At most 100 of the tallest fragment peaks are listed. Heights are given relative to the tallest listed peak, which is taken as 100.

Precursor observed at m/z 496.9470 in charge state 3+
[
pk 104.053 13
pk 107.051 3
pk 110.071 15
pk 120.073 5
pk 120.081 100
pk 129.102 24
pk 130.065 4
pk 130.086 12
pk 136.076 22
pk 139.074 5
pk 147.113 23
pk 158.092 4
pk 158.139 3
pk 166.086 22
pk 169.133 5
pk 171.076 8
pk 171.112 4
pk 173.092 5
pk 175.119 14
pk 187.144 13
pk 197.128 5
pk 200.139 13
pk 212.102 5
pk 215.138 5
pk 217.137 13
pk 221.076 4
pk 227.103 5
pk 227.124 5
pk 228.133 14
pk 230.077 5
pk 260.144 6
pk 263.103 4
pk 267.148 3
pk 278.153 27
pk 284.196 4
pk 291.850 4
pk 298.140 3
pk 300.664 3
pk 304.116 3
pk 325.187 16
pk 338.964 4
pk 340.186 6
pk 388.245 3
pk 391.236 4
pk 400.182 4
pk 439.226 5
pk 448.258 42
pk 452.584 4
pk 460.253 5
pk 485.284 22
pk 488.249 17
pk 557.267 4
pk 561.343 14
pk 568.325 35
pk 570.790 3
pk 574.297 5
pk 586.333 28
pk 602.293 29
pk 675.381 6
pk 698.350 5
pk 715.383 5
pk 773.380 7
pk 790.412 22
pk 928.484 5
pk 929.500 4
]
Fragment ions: nothing assigned
Candidate: no confident match
Observed mass: 1487.819 Da

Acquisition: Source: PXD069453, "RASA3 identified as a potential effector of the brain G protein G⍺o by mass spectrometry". The sample material stems from Mus musculus. Experimental condition: material: whole brain lysate immunoprecipitate; treatment: anti-Gαo IP, GDP; dose: 100 µM nucleotide; extract: gel plug in-gel tryptic digest. Protease: trypsin. MS2 spectra: HCD, acquired on Q Exactive Plus.